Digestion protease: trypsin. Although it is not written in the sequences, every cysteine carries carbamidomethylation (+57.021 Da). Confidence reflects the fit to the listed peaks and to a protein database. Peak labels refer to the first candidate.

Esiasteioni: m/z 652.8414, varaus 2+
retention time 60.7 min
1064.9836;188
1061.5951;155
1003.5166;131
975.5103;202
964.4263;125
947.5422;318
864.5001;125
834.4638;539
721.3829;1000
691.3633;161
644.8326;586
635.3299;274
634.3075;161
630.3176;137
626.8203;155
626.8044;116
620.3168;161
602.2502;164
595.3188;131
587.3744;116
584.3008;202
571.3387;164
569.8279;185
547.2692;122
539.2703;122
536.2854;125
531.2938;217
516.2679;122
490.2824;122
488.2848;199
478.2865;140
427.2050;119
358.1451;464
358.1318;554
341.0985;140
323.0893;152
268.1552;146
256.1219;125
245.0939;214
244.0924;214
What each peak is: 244.0924 is b(2); 358.1318 is b(3); 531.2938 is y(9)^2; 584.3008 is b(5); 595.3188 is y(10)^2; 721.3829 is y(6); 834.4638 is y(7); 947.5422 is y(8); 1061.5951 is y(9)
Peptide call: DQNLINEFAIK
Reliability: good, 90%
Modifications: none | Molecular formula: C58H93N15O19 | Error: -6.9 ppm | Matched intensity: 38% | Bond coverage: 5 of 10 | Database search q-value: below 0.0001 | Precursor neutral mass: 1303.668 Da | Residues the ladder does not order: N6-K11